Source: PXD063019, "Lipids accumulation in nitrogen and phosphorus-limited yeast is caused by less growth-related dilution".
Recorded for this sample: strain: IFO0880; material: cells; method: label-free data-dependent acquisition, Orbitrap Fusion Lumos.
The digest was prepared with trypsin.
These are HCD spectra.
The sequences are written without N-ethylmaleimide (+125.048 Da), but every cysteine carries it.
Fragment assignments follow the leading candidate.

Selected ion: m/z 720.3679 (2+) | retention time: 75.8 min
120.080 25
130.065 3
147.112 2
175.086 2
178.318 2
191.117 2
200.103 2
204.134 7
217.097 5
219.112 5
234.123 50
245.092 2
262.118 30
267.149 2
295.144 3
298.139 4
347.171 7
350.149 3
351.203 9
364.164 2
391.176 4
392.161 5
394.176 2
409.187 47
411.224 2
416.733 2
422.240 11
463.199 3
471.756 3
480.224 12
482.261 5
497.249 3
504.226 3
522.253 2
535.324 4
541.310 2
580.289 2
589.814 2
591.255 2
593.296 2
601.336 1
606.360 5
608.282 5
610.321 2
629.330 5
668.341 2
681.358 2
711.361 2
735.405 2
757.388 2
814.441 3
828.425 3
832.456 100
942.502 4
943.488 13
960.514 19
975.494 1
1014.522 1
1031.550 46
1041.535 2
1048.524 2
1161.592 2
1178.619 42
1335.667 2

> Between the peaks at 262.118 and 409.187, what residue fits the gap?
The two peaks differ by 147.069; this matches phenylalanine (F), residue mass 147.068.

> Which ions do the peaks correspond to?
147.112	y1 +K
204.134	y2 +G
351.203	y3 +F
422.240	y4 +A
535.324	y5 +L
606.360	y6 +A
735.405	y7 +E
832.456	y8 +P
416.733	y8^2
960.514	y9 +Q
1031.550	y10 +A
1178.619	y11 +F
589.814	y11^2
262.118	b2 +NF
409.187	b3 +F
480.224	b4 +A
608.282	b5 +Q
814.441	y8-H2O
942.502	y9-H2O
943.488	y9-NH3
471.756	y9-H2O^2
1014.522	y10-NH3
1161.592	y11-NH3
245.092	b2-NH3
391.176	b3-H2O
392.161	b3-NH3
463.199	b4-NH3
591.255	b5-NH3
234.123	a2
580.289	a5
711.361	p-H2O^2
191.117	internal-FA-CO
200.103	internal-AQ
219.112	internal-FA
267.149	internal-FF-CO
295.144	internal-FF
298.139	internal-PEA
347.171	internal-FAQ
411.224	internal-PEAL
482.261	internal-PEALA
629.330	internal-PEALAF
120.080	F immonium

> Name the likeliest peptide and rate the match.
NFFAQPEALAFGK (confidence 99%)

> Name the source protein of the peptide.
Glucose-6-phosphate isomerase (FGENESH: predicted gene_10.249, A0A0K3CQR7, Rhodotorula toruloides), residues 452 to 464; number of other genes with the same peptide: 3.